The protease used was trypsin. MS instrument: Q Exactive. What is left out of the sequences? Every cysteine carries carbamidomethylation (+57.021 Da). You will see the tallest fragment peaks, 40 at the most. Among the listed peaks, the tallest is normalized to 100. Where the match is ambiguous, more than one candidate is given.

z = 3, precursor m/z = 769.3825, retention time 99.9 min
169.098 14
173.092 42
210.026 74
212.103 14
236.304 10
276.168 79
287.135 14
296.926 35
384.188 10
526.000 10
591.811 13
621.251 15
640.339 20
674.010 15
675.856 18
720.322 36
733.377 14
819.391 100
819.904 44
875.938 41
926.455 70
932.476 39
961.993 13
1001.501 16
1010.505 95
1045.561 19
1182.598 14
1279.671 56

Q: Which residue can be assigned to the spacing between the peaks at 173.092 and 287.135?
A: The step is 114.043; asparagine (N) has residue mass 114.043 and matches it.

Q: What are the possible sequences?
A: TANPATLGDDAPHLLVVDDDTR (almost certain, 99%)

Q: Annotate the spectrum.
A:
276.168,y2 +TR
621.251,y5 +DDD
720.322,y6 +V
819.391,y7 +V
932.476,y8 +L
1045.561,y9 +L
1182.598,y10 +H
591.811,y10²⁺
1279.671,y11 +P
640.339,y11²⁺
675.856,y12²⁺ +A
733.377,y13²⁺ +D
875.938,y16²⁺ +LGD
926.455,y17²⁺ +T
961.993,y18²⁺ +A
1010.505,y19²⁺ +P
674.010,y19³⁺
173.092,b2 +TA
287.135,b3 +N
384.188,b4 +P
1001.501,y19-H2O²⁺
169.098,PA internal
212.103,NP internal